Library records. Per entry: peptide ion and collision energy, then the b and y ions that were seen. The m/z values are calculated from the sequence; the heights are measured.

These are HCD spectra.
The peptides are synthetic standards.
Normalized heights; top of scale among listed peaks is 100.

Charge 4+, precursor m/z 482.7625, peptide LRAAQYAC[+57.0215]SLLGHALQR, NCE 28
577.8086   100 (y10^2)
540.3253   77 (b5)
681.3791   57 (y6)
703.3886   49 (b6)
497.7932   44 (y9^2)
613.3271   40 (y11^2)
794.4631   29 (y7)
397.7352   23 (y7^2)
487.2987   19 (y4)
774.4257   19 (b7)
454.2773   18 (y8^2)
694.8588   16 (y12^2)
412.2667   14 (b4)
624.3576   14 (y5)
341.1932   13 (y6^2)
270.6663   12 (b5^2)
385.5415   10 (y10^3)
416.2616   10 (y3)
175.1190   8 (y1)
312.6824   8 (y5^2)
352.1979   8 (b6^2)
994.5792   8 (y9)
907.5472   7 (y8)
303.1775   5 (y2)
387.7165   4 (b7^2)
341.2296   2 (b3)
409.2205   2 (y11^3)
270.1924   1 (b2)

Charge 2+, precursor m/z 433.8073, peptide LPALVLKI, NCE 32
377.2653   100 (y7^2)
282.1812   59 (b3)
260.1969   41 (y2)
494.3337   38 (b5)
656.4705   37 (y6)
585.4334   27 (y5)
753.5233   27 (y7)
373.2809   23 (y3)
211.1441   17 (b2)
472.3493   16 (y4)
132.1019   15 (y1)
395.2653   12 (b4)
368.2600   4 (b7^2)
607.4178   2 (b6)
735.5127   2 (b7)

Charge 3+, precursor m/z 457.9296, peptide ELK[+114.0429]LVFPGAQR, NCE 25
528.2889   100 (y5)
264.6481   74 (y5^2)
431.2361   22 (y4)
697.4243   11 (b5)
675.3573   10 (y6)
338.1823   9 (y6^2)
844.4927   6 (b6)
565.3275   3 (y9^2)
374.2146   2 (y3)
485.2718   2 (b3)
598.3559   2 (b4)
774.4257   2 (y7)
175.1190   1 (y1)

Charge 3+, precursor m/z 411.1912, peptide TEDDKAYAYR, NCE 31
643.3198   100 (y5)
572.2827   88 (y4)
409.2194   50 (y3)
501.2380   28 (y8^2)
443.7245   22 (y7^2)
386.2110   21 (y6^2)
338.1823   18 (y2)
565.7593   17 (y9^2)
175.1190   16 (y1)
231.0975   15 (b2)
412.1771   9 (b7^2)
771.4148   9 (y6)
886.4418   4 (y7)
660.2835   3 (b6)
286.6450   2 (y4^2)
346.1245   2 (b3)
461.1514   1 (b4)

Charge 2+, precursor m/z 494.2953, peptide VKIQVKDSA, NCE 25
760.4199   100 (y7)
444.7611   48 (y8^2)
228.1707   45 (b2)
647.3359   30 (y6)
519.2773   21 (y5)
420.2089   17 (y4)
341.2547   14 (b3)
449.7715   14 (b8^2)
177.0870   7 (y2)
568.3817   7 (b5)
406.2554   6 (b7^2)
469.3133   6 (b4)
696.4767   6 (b6)
811.5036   6 (b7)
292.1139   3 (y3)
888.5149   3 (y8)
380.7136   2 (y7^2)

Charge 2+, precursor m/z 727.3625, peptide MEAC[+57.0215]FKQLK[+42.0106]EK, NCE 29
597.3210   100 (y9^2)
261.0904   38 (b2)
661.8423   36 (y10^2)
962.5670   35 (y7)
815.4985   32 (y6)
1193.6348   32 (y9)
561.8024   28 (y8^2)
687.4036   28 (y5)
1122.5975   23 (y8)
332.1275   21 (b3)
446.2609   20 (y3)
147.1128   17 (y1)
276.1554   17 (y2)
559.3450   17 (y4)
492.1581   12 (b4)
1178.5697   12 (b9)
1008.4641   11 (b8)
895.3801   9 (b7)
1307.6123   8 (b10)
1322.6772   6 (y10)
639.2265   5 (b5)
481.7871   3 (y7^2)
654.3098   2 (b10^2)

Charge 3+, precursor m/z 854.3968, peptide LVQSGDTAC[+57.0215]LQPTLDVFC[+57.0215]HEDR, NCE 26
1110.9861   100 (y19^2)
1388.6263   83 (y11)
694.8168   70 (y11^2)
1067.4701   44 (y18^2)
895.4034   41 (y14^2)
1175.0154   37 (y20^2)
213.1598   28 (b2)
930.9220   27 (y15^2)
981.4459   24 (y16^2)
341.2183   21 (b3)
863.3464   18 (y6)
815.3881   17 (y13^2)
1038.9594   17 (y17^2)
1077.4418   17 (y8)
962.4149   12 (y7)
716.2781   10 (y5)
758.8461   9 (y12^2)
1516.6849   8 (y12)
1190.5259   7 (y9)
428.2504   6 (b4)
556.2474   6 (y4)
175.1190   5 (y1)
595.7666   5 (y9^2)
932.4142   5 (b9)
1173.5569   5 (b11)
290.1459   4 (y2)
419.1885   4 (y3)
432.1769   4 (y6^2)
481.7111   2 (y7^2)
539.2245   2 (y8^2)
701.3464   2 (b7)
1291.5736   2 (y10)
278.6273   1 (y4^2)
358.6427   1 (y5^2)
600.2988   1 (b6)